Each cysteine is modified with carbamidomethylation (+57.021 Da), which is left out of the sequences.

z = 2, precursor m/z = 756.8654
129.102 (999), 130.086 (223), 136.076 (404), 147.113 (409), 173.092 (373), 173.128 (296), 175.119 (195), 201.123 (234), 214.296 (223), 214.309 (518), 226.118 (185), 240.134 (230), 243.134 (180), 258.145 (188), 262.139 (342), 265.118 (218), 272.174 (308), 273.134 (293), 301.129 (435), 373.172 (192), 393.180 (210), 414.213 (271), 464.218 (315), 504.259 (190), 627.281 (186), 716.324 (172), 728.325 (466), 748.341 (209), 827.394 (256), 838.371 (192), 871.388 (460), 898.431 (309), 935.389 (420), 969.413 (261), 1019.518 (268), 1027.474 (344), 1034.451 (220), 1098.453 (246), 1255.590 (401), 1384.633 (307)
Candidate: KEDIEAATYAME(me)K (moderate)
Annotation: {"y1": 147.113, "y7": 827.394, "y8": 898.431, "y9": 1027.474, "y11": 1255.590, "y12": 1384.633, "b2": 258.145, "b3": 373.172, "y1-H2O": 129.102, "y1-NH3": 130.086, "b2-H2O": 240.134, "imm. Y": 136.076}

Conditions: Conditions of this sample: organism: microbial mat metagenome (Epsilon- and Gammaproteobacteria); material: filamentous microbial biofilm; setting: shallow-water marine gas vent, about 3 m depth; extract: total protein, Laemmli buffer and urea, in-gel trypsin digest; method: label-free nanoLC-MS/MS, C18, Q Exactive HF, data-dependent acquisition. Protease for the digest: trypsin.